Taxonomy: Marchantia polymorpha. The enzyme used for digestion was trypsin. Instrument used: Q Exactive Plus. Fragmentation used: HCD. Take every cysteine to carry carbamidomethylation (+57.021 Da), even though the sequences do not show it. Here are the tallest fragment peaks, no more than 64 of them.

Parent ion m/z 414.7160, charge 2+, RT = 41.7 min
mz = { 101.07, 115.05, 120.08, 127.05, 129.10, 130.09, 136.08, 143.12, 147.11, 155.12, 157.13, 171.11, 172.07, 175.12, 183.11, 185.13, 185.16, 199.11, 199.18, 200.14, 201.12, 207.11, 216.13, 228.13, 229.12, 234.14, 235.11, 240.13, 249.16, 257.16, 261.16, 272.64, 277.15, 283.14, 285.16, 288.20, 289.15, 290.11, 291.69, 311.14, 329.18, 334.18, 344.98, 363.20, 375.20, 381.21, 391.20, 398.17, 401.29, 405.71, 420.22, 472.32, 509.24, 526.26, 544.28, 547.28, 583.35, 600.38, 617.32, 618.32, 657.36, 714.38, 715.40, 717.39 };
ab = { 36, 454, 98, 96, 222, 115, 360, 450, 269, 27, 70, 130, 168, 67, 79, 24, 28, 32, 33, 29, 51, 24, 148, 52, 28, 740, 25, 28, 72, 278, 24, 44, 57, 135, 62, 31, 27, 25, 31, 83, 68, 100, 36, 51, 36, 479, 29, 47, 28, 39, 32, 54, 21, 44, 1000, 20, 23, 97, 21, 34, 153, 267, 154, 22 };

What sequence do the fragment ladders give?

The precursor appears at m/z 414.7160 with charge 2+; its neutral mass is 827.417 Da.

y series read C-terminus first; origin at water plus a proton (19.018):
y1 147.11: +128.09 = K
y2 234.14: +87.03 = S
y3 381.21: +147.07 = F
y4 544.28: +163.07 = Y
y5 657.36: +113.08 = L/I
y6 714.38: +57.02 = G
Taking the last y ion from MH+ leaves 114.04 = tentatively N, or G + G

b ladder, starting at 1.007 for a proton, read from the N-terminus:
b(n) 115.05: +114.04 = tentatively N, or G + G
b(n) 172.07: +57.02 = G
b(n) 285.16: +113.09 = L/I

These singly charged ions give only part of the sequence: {114.04}GLYFSK. Each L may be isoleucine.

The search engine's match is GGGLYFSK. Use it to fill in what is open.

Gap 114.04 -> GG (114.043)
Whole peptide: calculated 827.418 Da, measured 827.417.

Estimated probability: 0.99
Fragment ions: 115.05 b2; 120.08 immonium F; 129.10 y1-H2O; 130.09 y1-NH3; 136.08 immonium Y; 143.12 int GL-CO; 147.11 y1; 171.11 int GL; 172.07 b3; 207.11 int FS-CO; 216.13 y2-H2O; 228.13 int GGL; 234.14 y2; 235.11 int FS; 249.16 int LY-CO; 257.16 a4; 272.64 y4^2; 277.15 int LY; 283.14 int YF-CO; 285.16 b4; 311.14 int YF; 329.18 y5^2; 334.18 int GLY; 363.20 y3-H2O; 381.21 y3; 391.20 int GGLY; 398.17 int YFS; 405.71 parent-H2O^2; 526.26 y4-H2O; 544.28 y4; 657.36 y5; 714.38 y6